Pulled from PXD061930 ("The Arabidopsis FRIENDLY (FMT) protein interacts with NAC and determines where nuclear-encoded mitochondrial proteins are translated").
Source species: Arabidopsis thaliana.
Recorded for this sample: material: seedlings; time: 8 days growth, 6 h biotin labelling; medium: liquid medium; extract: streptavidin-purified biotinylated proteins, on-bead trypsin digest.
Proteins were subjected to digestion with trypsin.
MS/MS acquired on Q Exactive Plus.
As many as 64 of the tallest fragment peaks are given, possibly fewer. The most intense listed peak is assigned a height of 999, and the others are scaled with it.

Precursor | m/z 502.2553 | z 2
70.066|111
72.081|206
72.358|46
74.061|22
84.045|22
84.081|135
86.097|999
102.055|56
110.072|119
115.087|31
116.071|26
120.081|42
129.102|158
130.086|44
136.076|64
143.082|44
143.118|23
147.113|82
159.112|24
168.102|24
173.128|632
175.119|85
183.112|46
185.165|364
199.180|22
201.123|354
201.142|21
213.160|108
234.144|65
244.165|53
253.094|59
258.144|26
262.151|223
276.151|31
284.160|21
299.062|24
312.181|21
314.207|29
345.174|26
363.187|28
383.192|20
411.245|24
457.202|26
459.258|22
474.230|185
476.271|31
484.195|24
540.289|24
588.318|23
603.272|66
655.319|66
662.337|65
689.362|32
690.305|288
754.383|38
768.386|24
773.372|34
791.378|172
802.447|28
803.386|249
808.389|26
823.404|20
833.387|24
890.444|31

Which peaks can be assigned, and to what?
175.12: y(1); 262.15: y(2); 474.23: y(4); 603.27: y(5); 690.31: y(6); 803.39: y(7); 201.12: b(2); 314.21: b(3); 457.20: y(4)-17; 183.11: b(2)-18; 173.13: a(2); 70.07: Imm-P; 84.05: Imm-E-18; 86.10: Imm-L/I; 102.06: Imm-E

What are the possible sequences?
1. SIISEPDSR (0.99)

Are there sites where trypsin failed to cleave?
The peptide contains none.